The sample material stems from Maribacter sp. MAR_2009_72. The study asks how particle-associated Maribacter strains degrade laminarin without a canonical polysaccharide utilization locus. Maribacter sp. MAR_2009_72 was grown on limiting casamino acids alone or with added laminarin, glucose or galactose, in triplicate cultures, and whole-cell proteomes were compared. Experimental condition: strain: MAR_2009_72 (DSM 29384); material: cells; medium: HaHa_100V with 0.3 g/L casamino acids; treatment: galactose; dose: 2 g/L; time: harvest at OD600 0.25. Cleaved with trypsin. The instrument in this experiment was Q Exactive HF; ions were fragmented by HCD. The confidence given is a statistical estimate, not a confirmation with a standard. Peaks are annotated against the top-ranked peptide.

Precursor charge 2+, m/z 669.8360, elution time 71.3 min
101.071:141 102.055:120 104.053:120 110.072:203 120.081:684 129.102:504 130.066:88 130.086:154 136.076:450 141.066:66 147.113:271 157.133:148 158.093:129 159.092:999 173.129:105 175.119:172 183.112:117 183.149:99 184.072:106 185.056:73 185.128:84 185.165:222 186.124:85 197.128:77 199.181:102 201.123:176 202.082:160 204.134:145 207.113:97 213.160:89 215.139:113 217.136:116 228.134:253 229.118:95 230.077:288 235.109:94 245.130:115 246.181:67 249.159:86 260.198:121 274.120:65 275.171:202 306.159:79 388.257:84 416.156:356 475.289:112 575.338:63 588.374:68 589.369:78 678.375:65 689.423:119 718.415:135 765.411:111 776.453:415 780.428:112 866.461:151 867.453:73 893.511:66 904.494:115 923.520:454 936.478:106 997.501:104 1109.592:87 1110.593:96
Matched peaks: 159.092 [imm W], 120.081 [imm F], 129.102 [y1-H2O], 923.520 [y9], 776.453 [y8], 416.156 [b3], 230.077 [b2], 147.113 [y1], 275.171 [y3], 201.123 [LS internal], 202.082 [a2], 130.086 [y1-NH3], 157.133 [LA-CO internal], 204.134 [y2], 689.423 [y7], 183.112 [LS-H2O internal], 215.139 [TL internal], 475.289 [y5], 173.129 [LS-CO internal], 207.113 [FS-CO internal], 1110.593 [y10 13C], 235.109 [FS internal], 1109.592 [y10], 186.124 [y2-H2O], 388.257 [y4], 185.128 [LA internal], 197.128 [TL-H2O internal], 588.374 [y6]
Putative peptide: NDWFSTLSLAGK (prob. 0.99)
Formula: C61H91N15O19
Precursor error: -3.1 ppm
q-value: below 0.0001
Observed mass: 1337.657 Da